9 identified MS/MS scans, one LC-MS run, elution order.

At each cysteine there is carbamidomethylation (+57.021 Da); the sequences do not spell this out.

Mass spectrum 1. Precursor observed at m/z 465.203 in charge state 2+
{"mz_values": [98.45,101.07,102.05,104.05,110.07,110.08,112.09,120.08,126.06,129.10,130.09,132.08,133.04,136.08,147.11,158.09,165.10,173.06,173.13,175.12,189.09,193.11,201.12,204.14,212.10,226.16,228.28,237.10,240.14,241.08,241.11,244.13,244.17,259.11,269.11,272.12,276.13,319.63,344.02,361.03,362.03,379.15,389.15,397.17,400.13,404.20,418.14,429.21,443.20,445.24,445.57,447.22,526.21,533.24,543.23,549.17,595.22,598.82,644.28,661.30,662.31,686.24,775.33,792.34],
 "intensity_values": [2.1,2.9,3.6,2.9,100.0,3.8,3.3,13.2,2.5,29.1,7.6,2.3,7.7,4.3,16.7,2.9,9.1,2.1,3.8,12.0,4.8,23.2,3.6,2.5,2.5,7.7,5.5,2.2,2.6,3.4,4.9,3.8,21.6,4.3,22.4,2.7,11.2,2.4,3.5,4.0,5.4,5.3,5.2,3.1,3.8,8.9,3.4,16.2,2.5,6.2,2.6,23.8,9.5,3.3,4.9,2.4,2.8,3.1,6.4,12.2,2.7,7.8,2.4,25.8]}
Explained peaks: 147.11 [y1]; 244.17 [y2]; 404.20 [y3]; 533.24 [y4]; 661.30 [y5]; 792.34 [y6]; 269.11 [b2]; 397.17 [b3]; 526.21 [b4]; 686.24 [b5]; 129.10 [y1-H2O]; 130.09 [y1-NH3]; 226.16 [y2-H2O]; 644.28 [y5-NH3]; 379.15 [b3-H2O]; 241.11 [a2]; 389.15 [internal MQE]; 400.13 [internal QEC-H2O]; 418.14 [internal QEC]; 101.07 [immonium Q]; 102.05 [immonium E]; 104.05 [immonium M]; 110.07 [immonium H]; 133.04 [immonium C(cam)]
Putative IDs:
  HMQECPK: high

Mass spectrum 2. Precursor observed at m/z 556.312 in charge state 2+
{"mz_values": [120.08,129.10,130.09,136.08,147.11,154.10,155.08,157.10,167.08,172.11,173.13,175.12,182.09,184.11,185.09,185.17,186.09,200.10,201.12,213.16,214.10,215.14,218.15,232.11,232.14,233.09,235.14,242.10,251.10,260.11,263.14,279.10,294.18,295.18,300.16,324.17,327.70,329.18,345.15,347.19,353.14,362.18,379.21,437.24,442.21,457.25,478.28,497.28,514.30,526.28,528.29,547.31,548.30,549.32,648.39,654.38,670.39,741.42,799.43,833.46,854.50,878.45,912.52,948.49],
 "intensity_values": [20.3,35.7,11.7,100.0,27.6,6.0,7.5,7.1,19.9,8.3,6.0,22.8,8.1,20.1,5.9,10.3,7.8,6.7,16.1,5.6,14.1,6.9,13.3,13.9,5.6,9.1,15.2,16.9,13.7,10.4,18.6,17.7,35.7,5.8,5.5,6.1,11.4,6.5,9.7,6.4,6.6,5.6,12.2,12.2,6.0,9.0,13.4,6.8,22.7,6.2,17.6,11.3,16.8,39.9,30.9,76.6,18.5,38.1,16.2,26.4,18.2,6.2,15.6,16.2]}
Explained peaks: 175.12 [y1]; 514.30 [y4]; 670.39 [y6]; 799.43 [y7]; 912.52 [y8]; 200.10 [b2]; 497.28 [y4-NH3]; 182.09 [b2-H2O]; 172.11 [a2]; 547.31 [p-H2O^2+]
Putative IDs:
  QALEGVPLER: fairly high
Another precursor seems to contribute: YDGQVAVFGR/2 at m/z 556.28, with 232.14 [y2]; 279.10 [b2]; 379.21 [y3]; 478.28 [y4]; 549.32 [y5]; 648.39 [y6]; 833.46 [y8]; 948.49 [y9]

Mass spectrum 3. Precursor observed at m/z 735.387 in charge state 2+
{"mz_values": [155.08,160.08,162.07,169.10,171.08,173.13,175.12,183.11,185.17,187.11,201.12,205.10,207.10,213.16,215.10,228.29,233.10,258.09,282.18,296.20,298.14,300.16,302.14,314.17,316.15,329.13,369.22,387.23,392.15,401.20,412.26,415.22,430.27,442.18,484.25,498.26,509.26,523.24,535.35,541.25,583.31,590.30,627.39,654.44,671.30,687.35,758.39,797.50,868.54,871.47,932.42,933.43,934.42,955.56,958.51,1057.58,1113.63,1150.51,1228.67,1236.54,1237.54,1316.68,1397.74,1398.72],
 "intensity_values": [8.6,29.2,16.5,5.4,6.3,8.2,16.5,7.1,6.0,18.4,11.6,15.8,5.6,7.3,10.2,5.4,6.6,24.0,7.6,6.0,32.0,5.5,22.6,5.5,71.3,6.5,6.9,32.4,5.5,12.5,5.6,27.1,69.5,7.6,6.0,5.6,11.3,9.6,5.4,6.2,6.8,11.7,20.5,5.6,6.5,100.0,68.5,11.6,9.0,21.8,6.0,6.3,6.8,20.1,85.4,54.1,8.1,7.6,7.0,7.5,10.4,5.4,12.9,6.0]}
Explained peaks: 175.12 [y1]; 627.39 [y5]; 797.50 [y7]; 868.54 [y8]; 955.56 [y9]; 1113.63 [y11]; 1228.67 [y12]; 155.08 [b2]
Putative IDs:
  GPSDGTSAAVPLLER: fairly high

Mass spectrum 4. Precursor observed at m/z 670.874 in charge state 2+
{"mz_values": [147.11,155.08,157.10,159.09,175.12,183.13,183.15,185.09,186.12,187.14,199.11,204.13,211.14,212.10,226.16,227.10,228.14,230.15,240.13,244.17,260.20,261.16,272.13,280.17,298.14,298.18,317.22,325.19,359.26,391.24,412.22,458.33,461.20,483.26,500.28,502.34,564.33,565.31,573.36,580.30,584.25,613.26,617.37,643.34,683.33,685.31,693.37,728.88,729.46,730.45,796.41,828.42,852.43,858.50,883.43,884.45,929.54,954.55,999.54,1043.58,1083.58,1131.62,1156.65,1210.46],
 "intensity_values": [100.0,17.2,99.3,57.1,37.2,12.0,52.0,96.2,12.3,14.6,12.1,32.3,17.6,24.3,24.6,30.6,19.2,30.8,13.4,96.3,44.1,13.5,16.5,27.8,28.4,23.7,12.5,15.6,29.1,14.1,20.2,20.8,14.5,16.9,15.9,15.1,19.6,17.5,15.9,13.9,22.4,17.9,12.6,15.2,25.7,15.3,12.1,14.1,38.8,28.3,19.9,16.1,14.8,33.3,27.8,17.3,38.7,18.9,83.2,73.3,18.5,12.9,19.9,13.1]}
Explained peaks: 147.11 [y1]; 260.20 [y2]; 359.26 [y3]; 458.33 [y4]; 573.36 [y5]; 729.46 [y7]; 858.50 [y8]; 929.54 [y9]; 1043.58 [y10]; 1156.65 [y11]; 185.09 [b2]; 298.18 [b3]; 412.22 [b4]; 483.26 [b5]; 883.43 [b9]; 280.17 [b3-H2O]; 157.10 [a2]; 183.15 [internal PI-CO]; 211.14 [internal PI]; 325.19 [internal PIN]
Putative IDs:
  SPINAEGVDVVLK: high
Another precursor seems to contribute: LGWDAEEKESHLDTLLR/3 at m/z 671.35, with 175.12 [y1]; 502.34 [y4]; 617.37 [y5]; 730.45 [y6]; 1083.58 [y9]

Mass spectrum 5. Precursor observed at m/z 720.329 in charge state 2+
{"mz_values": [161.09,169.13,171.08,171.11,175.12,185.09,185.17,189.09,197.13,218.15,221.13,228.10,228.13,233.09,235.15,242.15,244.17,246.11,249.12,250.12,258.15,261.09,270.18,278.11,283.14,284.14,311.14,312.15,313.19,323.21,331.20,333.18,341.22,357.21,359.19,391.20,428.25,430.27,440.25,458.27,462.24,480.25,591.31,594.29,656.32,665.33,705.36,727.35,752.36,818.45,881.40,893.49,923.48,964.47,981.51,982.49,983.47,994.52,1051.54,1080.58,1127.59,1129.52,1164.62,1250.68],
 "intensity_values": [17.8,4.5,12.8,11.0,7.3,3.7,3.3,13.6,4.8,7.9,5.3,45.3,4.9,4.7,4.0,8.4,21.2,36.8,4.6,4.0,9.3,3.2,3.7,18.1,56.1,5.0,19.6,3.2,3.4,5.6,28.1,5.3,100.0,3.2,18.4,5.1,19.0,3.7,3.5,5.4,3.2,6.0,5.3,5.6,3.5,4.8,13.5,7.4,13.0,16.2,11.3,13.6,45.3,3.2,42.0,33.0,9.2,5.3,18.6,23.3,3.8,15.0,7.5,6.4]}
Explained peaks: 218.15 [y2]; 333.18 [y3]; 480.25 [y4]; 594.29 [y5]; 665.33 [y6]; 752.36 [y7]; 881.40 [y8]; 1129.52 [y10]; 311.14 [b2]; 283.14 [a2]
Putative IDs:
  FYFTESANFDAK: high
Another precursor seems to contribute: TSGLVYLNYSPPK/2 at m/z 719.88, with 189.09 [b2]; 244.17 [y2]; 246.11 [b3]; 341.22 [y3]; 359.19 [b4]; 428.25 [y4]; 458.27 [b5]; 591.31 [y5]; 705.36 [y6]; 818.45 [y7]; 981.51 [y8]; 1080.58 [y9]; 1250.68 [y11]

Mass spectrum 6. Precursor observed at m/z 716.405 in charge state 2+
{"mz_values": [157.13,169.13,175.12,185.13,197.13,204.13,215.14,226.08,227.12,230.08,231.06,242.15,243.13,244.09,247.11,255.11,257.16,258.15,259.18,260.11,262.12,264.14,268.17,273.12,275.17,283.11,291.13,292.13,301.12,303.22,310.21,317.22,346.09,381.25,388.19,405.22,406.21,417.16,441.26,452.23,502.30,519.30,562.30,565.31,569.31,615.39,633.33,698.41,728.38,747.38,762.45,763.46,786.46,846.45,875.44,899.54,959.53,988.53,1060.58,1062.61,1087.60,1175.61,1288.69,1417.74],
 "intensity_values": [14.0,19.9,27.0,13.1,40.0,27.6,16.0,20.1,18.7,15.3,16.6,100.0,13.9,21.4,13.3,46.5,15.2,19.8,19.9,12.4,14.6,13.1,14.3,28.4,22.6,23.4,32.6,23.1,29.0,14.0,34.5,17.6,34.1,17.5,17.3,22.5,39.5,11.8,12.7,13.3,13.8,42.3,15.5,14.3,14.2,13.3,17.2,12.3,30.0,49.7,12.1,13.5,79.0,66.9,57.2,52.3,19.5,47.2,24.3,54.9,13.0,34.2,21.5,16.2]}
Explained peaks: 275.17 [y2]; 406.21 [y3]; 519.30 [y4]; 786.46 [y7]; 899.54 [y8]; 1062.61 [y9]; 242.15 [b3]; 257.16 [y2-H2O]; 258.15 [y2-NH3]; 268.17 [internal APV]; 310.21 [internal PVL]; 381.25 [internal LAPV]; 405.22 [internal LQY]; 569.31 [internal PVLMQ]
Putative IDs:
  GALQYLAPVLMQK: high

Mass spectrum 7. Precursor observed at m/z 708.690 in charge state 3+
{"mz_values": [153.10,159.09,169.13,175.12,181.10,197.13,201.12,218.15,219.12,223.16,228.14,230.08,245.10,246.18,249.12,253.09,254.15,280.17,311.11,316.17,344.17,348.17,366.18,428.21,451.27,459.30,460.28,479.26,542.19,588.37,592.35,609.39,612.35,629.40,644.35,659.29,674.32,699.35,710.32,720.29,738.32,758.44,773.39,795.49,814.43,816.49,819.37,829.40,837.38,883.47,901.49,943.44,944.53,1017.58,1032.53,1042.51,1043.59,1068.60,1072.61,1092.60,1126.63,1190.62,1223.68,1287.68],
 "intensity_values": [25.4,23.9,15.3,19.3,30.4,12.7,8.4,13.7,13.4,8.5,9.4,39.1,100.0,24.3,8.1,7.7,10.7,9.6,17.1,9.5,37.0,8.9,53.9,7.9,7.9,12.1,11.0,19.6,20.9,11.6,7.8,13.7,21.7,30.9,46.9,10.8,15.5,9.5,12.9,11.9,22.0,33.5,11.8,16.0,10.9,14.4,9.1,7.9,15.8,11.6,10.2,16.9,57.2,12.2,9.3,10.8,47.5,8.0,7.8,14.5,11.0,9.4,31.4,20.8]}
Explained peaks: 246.18 [y2]; 459.30 [y4]; 629.40 [y6]; 758.44 [y7]; 944.53 [y8]; 1043.59 [y9]; 1190.62 [y10]; 1287.68 [y11]; 644.35 [y11^2+]; 311.11 [b2]; 542.19 [b5]; 738.32 [b7]; 837.38 [b8]; 1126.63 [y10-CH4SO]; 1223.68 [y11-CH4SO]; 612.35 [y11-CH4SO^2+]; 674.32 [b7-CH4SO]; 773.39 [b8-CH4SO]; 819.37 [b8-H2O]; 710.32 [a7]; 254.15 [internal GPV]; 344.17 [internal VPM[+15.9949]]; 659.29 [internal PM[+15.9949]VWE]; 159.09 [immonium W]
Putative IDs:
  YM[+15.9949]SSGPVVPM[+15.9949]VWEGLNVVK: high

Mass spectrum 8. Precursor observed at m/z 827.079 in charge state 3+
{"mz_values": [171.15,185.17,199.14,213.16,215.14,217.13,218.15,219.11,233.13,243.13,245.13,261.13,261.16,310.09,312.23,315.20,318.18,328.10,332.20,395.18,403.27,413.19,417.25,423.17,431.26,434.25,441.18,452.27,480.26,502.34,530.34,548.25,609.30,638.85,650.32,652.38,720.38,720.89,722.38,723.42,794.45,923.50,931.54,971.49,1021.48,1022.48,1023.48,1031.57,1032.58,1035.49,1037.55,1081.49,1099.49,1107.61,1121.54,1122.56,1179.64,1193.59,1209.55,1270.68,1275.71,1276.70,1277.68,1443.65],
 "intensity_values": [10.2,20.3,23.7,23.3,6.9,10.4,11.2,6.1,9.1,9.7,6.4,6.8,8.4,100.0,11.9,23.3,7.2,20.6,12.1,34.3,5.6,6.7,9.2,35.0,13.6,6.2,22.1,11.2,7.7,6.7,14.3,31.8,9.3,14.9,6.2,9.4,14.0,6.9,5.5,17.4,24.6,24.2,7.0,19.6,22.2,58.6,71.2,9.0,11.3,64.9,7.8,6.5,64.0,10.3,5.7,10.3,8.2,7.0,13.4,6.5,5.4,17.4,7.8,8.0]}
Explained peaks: 218.15 [y2]; 315.20 [y3]; 452.27 [y4]; 652.38 [y6]; 723.42 [y7]; 794.45 [y8]; 923.50 [y9]; 1107.61 [y11]; 1270.68 [y12]; 1209.55 [b10]; 1443.65 [b12]; 434.25 [y4-H2O]; 318.18 [y6-NH3^2+]; 1122.56 [b20-H2O^2+]
Putative IDs:
  FKDSIECSLEYALEAASLHPAK: fairly high

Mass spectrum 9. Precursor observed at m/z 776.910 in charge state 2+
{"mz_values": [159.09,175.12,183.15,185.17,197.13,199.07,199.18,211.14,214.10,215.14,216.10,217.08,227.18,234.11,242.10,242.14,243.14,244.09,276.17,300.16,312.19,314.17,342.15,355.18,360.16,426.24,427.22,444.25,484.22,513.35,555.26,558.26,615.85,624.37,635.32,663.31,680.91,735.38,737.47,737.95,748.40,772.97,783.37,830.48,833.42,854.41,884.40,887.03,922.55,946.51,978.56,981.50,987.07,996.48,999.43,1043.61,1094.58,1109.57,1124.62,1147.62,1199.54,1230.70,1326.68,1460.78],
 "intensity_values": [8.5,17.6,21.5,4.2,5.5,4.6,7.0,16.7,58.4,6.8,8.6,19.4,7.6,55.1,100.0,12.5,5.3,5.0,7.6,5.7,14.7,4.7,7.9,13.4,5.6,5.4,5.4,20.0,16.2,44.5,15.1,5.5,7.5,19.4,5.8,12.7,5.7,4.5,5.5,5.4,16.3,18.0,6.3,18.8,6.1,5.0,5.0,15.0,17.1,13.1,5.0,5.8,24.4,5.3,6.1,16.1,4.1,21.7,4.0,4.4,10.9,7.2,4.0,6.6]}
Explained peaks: 234.11 [y2]; 444.25 [y4]; 276.17 [b2]; 833.42 [b6]; 946.51 [b7]; 1109.57 [b8]; 216.10 [y2-H2O]; 217.08 [y2-NH3]; 426.24 [y4-H2O]; 427.22 [y4-NH3]; 312.19 [internal PIT]; 558.26 [internal IWEE]; 159.09 [immonium W]
Putative IDs:
  FKIWEELYPITN: fairly high

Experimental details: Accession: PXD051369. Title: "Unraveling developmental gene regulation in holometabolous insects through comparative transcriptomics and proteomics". Sample species: Bombyx mori. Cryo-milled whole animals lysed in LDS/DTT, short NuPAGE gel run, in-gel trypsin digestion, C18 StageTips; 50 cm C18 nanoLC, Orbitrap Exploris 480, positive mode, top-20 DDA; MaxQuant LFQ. Sample conditions: material: whole animal; time: pupa, day 3 post-pupation; stage: pupa. Enzymatic digestion was performed using trypsin. Acquisition details: instrument Orbitrap Exploris 480, fragmentation HCD.